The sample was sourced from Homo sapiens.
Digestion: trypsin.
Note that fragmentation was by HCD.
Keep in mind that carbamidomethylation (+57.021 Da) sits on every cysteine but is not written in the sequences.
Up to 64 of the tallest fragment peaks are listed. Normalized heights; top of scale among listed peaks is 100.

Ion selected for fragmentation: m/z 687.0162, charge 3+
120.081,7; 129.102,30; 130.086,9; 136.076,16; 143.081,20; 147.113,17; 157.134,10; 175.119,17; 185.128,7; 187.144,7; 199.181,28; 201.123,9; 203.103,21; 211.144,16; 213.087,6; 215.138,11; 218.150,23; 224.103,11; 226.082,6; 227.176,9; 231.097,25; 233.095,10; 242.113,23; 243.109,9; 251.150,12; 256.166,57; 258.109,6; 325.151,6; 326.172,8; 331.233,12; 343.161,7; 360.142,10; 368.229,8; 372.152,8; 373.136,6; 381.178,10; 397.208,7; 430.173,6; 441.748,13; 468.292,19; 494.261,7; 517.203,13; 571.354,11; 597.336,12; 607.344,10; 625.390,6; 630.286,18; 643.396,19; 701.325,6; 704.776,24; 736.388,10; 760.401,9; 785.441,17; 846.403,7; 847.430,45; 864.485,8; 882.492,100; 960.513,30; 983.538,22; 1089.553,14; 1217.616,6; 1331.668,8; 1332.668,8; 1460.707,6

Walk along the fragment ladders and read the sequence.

The precursor, m/z 687.0162 with charge state 3+, has neutral mass 2058.027 Da.

y series read C-terminus first; origin at water plus a proton (19.018):
y1 147.113: +128.095 = K
y2 218.150: +71.037 = A
y3 331.233: +113.083 = L/I
y4 468.292: +137.059 = H
y5 597.336: +129.044 = E
y6 760.401: +163.065 = Y
y7 847.430: +87.029 = S
y8 960.513: +113.083 = L/I
y9 1089.553: +129.040 = a gap consistent with E
y10 1217.616: +128.063 = Q
y11 1331.668: +114.052 = N
y12 1460.707: +129.039 = E
Final y -> MH+: 598.33 = a stretch of undetermined residues

b ladder, read from the N-terminal end, beginning with a proton (1.007):
b2 143.081: +142.074 = a gap consistent with A + A
b3 256.166: +113.085 = L/I

Joining the ladders at b 256.166 and y 1460.707: 343.17 = a stretch of undetermined residues

Reading, N- to C-terminus: (142.074 Da)L(343.17 Da)ENQ(129.040 Da)LSYEHLAK (unresolved stretches are given as masses). Each L may be isoleucine.

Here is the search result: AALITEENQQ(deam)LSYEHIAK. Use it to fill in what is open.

AA weighs 142.074, for the gap of 142.074.
ITE weighs 343.174, for the gap of 343.17.
Q(deam) weighs 129.043, for the gap of 129.040.
Calculated mass 2058.027 Da; observed 2058.027 Da.

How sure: 90%
Lower-ranked matches: AALITEENQ(deam)QLSYEHIAK (prob. 5%)
Fragment matches, taking the likeliest candidate:
ion	m/z
y1-H2O+	129.102
y1-NH3+	130.086
immonium Y	136.076
b2+	143.081
y1+	147.113
y2-NH3+	201.123
y2+	218.150
b3+	256.166
y3+	331.233
internal TEE	360.142
internal ENQ	372.152
internal EEN	373.136
internal YEH	430.173
y4+	468.292
internal SYEH	517.203
y5+	597.336
y6+	760.401
y7+	847.430
y8+	960.513
y9+	1089.553
y10+	1217.616
y11+	1331.668
y11+ 13C	1332.668
y12+	1460.707